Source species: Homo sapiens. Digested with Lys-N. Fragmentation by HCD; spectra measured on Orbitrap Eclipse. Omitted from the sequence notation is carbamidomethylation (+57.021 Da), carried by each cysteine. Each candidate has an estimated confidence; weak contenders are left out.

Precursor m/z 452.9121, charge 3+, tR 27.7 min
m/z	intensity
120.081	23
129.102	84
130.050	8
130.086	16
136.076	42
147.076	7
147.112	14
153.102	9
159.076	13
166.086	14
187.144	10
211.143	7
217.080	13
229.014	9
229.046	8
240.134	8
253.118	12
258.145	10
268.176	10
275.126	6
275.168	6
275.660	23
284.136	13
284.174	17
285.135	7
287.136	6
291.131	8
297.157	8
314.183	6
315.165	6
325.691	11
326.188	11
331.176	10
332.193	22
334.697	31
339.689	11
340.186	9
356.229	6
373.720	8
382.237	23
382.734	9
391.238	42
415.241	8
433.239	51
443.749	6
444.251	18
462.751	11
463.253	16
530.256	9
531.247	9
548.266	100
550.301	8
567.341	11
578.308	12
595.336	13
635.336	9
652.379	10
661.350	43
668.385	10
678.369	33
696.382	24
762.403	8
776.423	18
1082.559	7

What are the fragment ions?
147.112 = y1, 275.168 = y2, 332.193 = y3, 433.239 = y4, 548.266 = y5, 661.350 = y6, 331.176 = y6++, 762.403 = y7, 595.336 = b4, 696.382 = b5, 462.751 = b7++, 1082.559 = b9, 129.102 = y1-H2O, 130.086 = y1-NH3, 258.145 = y2-NH3, 314.183 = y3-H2O, 315.165 = y3-NH3, 530.256 = y5-H2O, 531.247 = y5-NH3, 268.176 = b2-NH3, 415.241 = b3-NH3, 578.308 = b4-NH3, 678.369 = b5-H2O, 339.689 = b5-H2O++, 340.186 = b5-NH3++, 567.341 = a4, 668.385 = a5, 159.076 = TG internal, 217.080 = DT internal, 287.136 = TGQ internal, 120.081 = F immonium, 136.076 = Y immonium

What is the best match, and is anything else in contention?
{"KRFYTIDTGQK": "99%"}

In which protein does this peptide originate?
Oxidation resistance protein 1 (OXR1, Q8N573), residues 69 to 79.

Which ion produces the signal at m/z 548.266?
m/z 548.266 is assigned as y5, that is, the last 5 residues (DTGQK), charge 1+.

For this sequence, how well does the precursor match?
We calculate m/z 452.9139, so the error is -3.9 ppm.

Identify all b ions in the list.
b4, b5, b7 and b9.